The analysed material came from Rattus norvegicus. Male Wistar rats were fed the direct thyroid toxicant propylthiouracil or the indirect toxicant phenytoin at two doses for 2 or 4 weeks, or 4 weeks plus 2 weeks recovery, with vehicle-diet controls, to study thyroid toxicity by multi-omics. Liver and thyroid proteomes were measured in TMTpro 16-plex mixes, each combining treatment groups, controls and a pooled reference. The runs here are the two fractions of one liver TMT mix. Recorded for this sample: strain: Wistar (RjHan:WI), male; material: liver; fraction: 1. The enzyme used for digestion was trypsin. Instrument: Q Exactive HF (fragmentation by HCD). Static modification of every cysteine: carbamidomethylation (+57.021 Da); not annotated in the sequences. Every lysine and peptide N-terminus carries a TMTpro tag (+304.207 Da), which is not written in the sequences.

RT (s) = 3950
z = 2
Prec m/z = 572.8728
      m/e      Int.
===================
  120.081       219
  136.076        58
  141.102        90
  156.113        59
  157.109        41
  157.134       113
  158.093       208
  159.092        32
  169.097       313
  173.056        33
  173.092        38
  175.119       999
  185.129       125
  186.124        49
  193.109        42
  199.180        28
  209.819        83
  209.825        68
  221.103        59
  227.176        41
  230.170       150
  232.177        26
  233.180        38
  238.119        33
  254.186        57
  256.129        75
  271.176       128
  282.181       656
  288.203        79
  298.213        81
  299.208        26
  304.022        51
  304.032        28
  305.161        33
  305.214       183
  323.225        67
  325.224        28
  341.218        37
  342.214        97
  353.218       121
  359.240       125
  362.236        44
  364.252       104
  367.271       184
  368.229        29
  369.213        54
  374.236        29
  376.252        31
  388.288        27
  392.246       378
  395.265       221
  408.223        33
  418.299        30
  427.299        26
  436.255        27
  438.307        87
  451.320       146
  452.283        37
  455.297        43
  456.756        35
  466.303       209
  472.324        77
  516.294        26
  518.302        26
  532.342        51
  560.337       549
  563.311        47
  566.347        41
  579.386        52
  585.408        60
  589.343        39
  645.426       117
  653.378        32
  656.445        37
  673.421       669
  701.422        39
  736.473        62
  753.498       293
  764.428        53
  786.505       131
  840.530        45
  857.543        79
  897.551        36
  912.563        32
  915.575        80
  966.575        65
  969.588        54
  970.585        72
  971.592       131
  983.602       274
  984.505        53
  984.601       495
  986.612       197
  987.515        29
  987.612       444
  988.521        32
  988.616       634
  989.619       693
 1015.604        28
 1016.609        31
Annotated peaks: 157.109: y1-H2O+, 158.093: y1-NH3+, 175.119: y1+, 271.176: y2-NH3+, 282.181: internal-PAL, 288.203: y2+, 298.213: internal-ALI, 305.214: cleaved tag, 342.214: y3-NH3+, 359.240: y3+, 364.252: a1+, 392.246: b1+, 395.265: internal-PALI, 455.297: y4-NH3+, 466.303: internal-PALIA, 472.324: y4+, 532.342: a3+, 560.337: b3+, 579.386: internal-PALIAL, 585.408: y5+, 645.426: a4+, 656.445: y6+, 673.421: b4+, 736.473: y7-NH3+, 753.498: y7+, 786.505: b5+, 857.543: b6+
Sequence: SPALIALR 99%
Modifications: only the fixed ones
Elemental formula: C46[13C]7H94N12[15N]2O13
Precursor mass error: +0.9 ppm
Explained intensity: 46%
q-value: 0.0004
Precursor neutral mass: 1143.731 Da